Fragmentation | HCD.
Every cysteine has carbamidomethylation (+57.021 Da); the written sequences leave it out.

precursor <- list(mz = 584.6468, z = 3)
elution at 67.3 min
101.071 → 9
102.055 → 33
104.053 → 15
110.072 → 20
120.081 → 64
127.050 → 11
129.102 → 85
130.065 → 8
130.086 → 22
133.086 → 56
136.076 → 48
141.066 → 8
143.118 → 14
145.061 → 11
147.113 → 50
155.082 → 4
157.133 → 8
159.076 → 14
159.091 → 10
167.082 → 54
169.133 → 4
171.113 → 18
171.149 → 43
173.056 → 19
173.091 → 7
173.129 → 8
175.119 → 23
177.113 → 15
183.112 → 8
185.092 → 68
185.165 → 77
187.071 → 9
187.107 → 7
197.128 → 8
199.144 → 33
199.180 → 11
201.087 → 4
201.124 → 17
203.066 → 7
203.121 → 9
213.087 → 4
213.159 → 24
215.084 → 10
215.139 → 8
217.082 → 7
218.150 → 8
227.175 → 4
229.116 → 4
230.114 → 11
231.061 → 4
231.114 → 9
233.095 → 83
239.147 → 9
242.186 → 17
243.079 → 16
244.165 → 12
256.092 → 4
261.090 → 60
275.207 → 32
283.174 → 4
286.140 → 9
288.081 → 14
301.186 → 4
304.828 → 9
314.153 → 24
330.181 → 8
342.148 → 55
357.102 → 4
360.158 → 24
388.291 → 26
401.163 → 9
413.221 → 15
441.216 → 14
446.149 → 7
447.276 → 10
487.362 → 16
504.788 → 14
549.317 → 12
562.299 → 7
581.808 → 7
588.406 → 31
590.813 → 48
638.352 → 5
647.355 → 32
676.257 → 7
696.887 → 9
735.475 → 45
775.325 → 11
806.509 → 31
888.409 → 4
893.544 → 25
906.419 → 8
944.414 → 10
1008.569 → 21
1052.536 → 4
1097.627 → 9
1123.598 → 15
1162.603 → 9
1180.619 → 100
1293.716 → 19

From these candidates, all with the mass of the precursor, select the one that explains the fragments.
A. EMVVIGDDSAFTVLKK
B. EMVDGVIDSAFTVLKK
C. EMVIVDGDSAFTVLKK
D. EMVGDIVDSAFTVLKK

Which one? A, EMVVIGDDSAFTVLKK.

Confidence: 99%
Fragment matches: 147.113 [y1], 275.207 [y2], 388.291 [y3], 487.362 [y4], 588.406 [y5], 735.475 [y6], 806.509 [y7], 893.544 [y8], 447.276 [y8^2], 1008.569 [y9], 504.788 [y9^2], 1123.598 [y10], 562.299 [y10^2], 1180.619 [y11], 590.813 [y11^2], 647.355 [y12^2], 696.887 [y13^2], 261.090 [b2], 360.158 [b3], 129.102 [y1-H2O], 130.086 [y1-NH3], 1162.603 [y11-H2O], 581.808 [y11-H2O^2], 638.352 [y12-H2O^2], 243.079 [b2-H2O], 342.148 [b3-H2O], 441.216 [b4-H2O], 102.055 [a1], 233.095 [a2], 141.066 [int(SA-H2O)], 143.118 [int(IG-CO)], 145.061 [int(GD-CO)], 159.076 [int(SA)], 171.113 [int(IG)], 171.149 [int(VV-CO)], 173.056 [int(GD)], 173.129 [int(TV-CO)], 183.112 [int(TV-H2O)], 185.165 [int(VI-CO)], 199.144 [int(VV)], 201.124 [int(TV)], 203.066 [int(DS)], 203.121 [int(MV-CO)], 213.159 [int(VI)], 231.061 [int(DD)], 231.114 [int(MV)], 242.186 [int(LK)], 286.140 [int(IGD)], 288.081 [int(GDD)], 401.163 [int(IGDD)], 104.053 [immonium M], 120.081 [immonium F]